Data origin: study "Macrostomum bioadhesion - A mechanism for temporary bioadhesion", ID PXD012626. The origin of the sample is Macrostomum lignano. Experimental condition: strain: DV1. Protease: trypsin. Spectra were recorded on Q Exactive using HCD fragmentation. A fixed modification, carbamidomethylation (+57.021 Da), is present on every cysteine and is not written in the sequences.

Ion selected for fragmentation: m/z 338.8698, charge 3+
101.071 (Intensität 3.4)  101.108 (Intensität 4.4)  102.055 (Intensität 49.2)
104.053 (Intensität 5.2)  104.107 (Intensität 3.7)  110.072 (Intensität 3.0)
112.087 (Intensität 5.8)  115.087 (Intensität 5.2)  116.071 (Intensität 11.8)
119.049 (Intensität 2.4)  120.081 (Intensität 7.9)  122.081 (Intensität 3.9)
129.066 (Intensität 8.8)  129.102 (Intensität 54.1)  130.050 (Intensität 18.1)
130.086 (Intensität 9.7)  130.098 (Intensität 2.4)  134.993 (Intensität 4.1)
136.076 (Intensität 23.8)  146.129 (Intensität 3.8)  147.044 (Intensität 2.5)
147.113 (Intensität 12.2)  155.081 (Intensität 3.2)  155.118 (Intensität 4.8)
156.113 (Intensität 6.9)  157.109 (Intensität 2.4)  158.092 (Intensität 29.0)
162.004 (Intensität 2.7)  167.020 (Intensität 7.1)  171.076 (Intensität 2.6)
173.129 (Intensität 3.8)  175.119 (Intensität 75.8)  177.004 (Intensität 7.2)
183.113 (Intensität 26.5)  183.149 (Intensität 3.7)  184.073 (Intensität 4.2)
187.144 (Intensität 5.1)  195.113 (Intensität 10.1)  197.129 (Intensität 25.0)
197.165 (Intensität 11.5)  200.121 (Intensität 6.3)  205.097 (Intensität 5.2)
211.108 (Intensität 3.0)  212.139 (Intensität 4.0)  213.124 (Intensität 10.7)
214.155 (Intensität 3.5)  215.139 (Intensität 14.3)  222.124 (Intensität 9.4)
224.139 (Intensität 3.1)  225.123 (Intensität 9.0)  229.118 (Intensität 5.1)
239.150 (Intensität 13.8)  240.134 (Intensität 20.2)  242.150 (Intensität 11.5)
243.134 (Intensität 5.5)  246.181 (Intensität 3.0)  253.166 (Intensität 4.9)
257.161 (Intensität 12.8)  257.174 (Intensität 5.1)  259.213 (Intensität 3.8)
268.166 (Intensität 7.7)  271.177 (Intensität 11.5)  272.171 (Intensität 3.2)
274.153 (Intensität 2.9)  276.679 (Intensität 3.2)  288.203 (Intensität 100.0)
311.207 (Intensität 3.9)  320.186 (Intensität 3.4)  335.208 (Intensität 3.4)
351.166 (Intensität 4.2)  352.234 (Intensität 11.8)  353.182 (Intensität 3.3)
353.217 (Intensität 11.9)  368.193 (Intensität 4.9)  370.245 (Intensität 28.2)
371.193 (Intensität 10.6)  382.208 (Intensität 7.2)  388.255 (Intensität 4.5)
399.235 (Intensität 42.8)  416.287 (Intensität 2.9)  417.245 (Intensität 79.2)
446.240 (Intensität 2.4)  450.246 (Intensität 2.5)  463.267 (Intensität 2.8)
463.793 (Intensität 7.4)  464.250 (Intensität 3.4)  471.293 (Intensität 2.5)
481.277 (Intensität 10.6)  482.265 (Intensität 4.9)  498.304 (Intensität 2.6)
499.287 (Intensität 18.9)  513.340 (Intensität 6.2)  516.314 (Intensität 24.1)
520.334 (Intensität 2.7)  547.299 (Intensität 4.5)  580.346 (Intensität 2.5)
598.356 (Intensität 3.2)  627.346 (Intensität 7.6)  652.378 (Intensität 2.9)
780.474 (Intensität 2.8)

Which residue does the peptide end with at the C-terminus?
Arginine (R)

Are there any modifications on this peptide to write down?
No, none to report.

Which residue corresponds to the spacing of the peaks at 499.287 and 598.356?
The interval measures 99.069 and matches valine (V), residue mass 99.068.

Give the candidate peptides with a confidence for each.
KQLEVEIR
Certainty: firm

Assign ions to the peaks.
{"101.071": "Q immonium", "101.108": "a_1", "102.055": "E immonium", "112.087": "R-NH3 immonium", "120.081": "b_2-H2O++", "157.109": "y_1-H2O", "158.092": "y_1-NH3", "175.119": "y_1", "200.121": "y_3-H2O++", "211.108": "int. EV-H2O", "214.155": "int. QL-CO", "215.139": "int. LE-CO", "225.123": "int. LE-H2O", "229.118": "int. EV", "239.150": "b_2-H2O", "240.134": "b_2-NH3", "242.150": "int. QL", "243.134": "int. LE", "257.161": "b_2", "271.177": "y_2-NH3", "288.203": "y_2", "352.234": "b_3-H2O", "353.182": "int. QLE-H2O", "353.217": "b_3-NH3", "370.245": "b_3", "371.193": "int. QLE", "399.235": "y_3-H2O", "417.245": "y_3", "471.293": "a_4", "481.277": "b_4-H2O", "482.265": "b_4-NH3", "498.304": "y_4-H2O", "499.287": "b_4", "516.314": "y_4", "580.346": "b_5-H2O", "598.356": "b_5", "627.346": "y_5-H2O"}

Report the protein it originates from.
Paramyosin (A0A1I8H9N2), residues 1862 to 1869; the same sequence is also encoded elsewhere (other genes: 7).